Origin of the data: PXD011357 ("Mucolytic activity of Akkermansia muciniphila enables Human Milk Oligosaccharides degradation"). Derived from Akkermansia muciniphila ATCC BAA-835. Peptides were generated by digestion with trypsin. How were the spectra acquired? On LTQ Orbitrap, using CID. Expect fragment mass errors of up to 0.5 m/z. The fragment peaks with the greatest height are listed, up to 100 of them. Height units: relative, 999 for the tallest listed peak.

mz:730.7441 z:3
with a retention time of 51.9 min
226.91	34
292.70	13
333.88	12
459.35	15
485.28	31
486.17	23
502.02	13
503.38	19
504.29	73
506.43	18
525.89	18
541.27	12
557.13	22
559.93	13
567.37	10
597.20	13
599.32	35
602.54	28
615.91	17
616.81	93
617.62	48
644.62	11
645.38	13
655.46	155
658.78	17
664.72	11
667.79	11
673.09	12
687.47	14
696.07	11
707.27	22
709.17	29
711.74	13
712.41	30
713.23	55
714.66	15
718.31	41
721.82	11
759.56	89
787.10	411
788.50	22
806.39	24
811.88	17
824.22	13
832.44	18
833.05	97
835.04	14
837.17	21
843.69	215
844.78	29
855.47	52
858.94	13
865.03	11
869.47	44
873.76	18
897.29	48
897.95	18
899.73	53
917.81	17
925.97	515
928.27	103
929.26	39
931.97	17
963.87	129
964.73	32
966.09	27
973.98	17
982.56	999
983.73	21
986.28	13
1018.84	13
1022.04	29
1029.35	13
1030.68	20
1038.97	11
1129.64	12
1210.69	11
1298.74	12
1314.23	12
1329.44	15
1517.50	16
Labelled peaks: y_6 718.31, y_14^2 759.56, y_15^2 833.05, y_17^2 925.97, y_18^2 982.56, b_18^2 966.09, y_4-18 485.28, y_7-17 788.50, b_7-18 712.41, b_6-18 or y_18^3 655.46
Proposed sequence: LLIGEFGSVENLLSNTDKLK (very strong, 99%)
Modified residues: none | Error: +7.4 ppm | Explained intensity: 46% | Cleavages seen: 6 of 19 | Protein match: DNA polymerase I (polA, B2UNN5) | Protein positions: 211-230 | Species: Akkermansia muciniphila | Precursor neutral mass: 2189.210 Da | Order not shown by the fragments: G4-E5, G7-S14, N15-K18, L19-K20